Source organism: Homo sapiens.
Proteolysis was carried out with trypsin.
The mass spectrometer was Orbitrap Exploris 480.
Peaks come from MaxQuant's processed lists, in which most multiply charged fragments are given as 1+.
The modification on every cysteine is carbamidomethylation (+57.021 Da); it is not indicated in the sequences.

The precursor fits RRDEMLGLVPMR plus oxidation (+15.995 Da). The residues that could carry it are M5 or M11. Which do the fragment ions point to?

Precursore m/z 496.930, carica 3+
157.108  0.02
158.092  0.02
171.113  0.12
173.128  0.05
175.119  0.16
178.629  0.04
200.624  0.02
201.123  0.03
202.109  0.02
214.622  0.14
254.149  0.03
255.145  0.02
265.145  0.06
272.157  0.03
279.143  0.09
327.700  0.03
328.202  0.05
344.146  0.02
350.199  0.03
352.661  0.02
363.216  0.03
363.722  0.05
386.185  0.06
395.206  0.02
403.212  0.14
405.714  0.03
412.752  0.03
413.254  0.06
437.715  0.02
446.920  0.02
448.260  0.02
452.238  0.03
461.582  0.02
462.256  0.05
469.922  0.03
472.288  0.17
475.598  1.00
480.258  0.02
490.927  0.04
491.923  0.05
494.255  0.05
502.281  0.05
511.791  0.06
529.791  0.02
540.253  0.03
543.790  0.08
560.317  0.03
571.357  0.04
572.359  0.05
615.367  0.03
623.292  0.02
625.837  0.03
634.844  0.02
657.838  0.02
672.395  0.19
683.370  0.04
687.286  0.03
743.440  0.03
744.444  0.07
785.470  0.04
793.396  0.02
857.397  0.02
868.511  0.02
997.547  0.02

With the modification on M5 there is a fit to y3 at 403.212, b8++ at 494.255 and b9++ at 543.790; with it on M11 there is not. The modification is placed on M5, which gives RRDEM(+15.99)LGLVPMR.

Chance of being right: 0.99
Explained peaks:
157.108,b2++
158.092,y1-NH3
175.119,y1
202.109,y3++
214.622,b3++
279.143,b4++
344.146,b5-NH3++
352.661,b5++
386.185,y3-NH3
403.212,y3
437.715,b7++
475.598,precursor-CH4SO+++
490.927,precursor-H2O+++
494.255,b8++
502.281,y4
540.253,b4-NH3
543.790,b9++
615.367,y5
657.838,b11++
687.286,b5-NH3
785.470,y7
857.397,b7-NH3
868.511,y8-CH4SO
997.547,y9-CH4SO